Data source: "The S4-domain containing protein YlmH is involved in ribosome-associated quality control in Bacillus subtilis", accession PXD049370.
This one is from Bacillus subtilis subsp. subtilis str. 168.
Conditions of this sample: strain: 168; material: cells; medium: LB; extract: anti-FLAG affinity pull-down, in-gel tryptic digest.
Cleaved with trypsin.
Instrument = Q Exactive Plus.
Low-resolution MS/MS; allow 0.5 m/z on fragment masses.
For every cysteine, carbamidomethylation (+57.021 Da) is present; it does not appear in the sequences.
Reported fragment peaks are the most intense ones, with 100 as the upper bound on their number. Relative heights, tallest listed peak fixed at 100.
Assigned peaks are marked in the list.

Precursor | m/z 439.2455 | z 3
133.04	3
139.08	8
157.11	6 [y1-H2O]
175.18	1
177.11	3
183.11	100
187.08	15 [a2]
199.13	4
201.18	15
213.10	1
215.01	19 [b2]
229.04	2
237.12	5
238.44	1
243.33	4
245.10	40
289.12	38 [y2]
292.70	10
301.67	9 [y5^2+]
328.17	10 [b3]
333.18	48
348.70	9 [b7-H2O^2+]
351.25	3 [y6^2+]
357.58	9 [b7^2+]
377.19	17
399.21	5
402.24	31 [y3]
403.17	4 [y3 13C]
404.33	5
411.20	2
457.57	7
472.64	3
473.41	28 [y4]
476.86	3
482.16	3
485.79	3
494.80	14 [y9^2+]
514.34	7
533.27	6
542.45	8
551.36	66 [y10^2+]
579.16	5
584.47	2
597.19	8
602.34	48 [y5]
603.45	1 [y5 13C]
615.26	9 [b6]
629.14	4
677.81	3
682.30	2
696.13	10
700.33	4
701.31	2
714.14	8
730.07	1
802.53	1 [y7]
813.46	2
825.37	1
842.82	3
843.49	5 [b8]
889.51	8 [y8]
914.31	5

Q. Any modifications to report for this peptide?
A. Nope.

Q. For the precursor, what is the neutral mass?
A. Subtract 1.00728 from the m/z and multiply the result by 3: 1314.715 Da.

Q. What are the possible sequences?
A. DVLVSTVEALNR, 0.99

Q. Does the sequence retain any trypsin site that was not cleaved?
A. Zero.

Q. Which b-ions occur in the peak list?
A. b2, b3, b6, b7 and b8.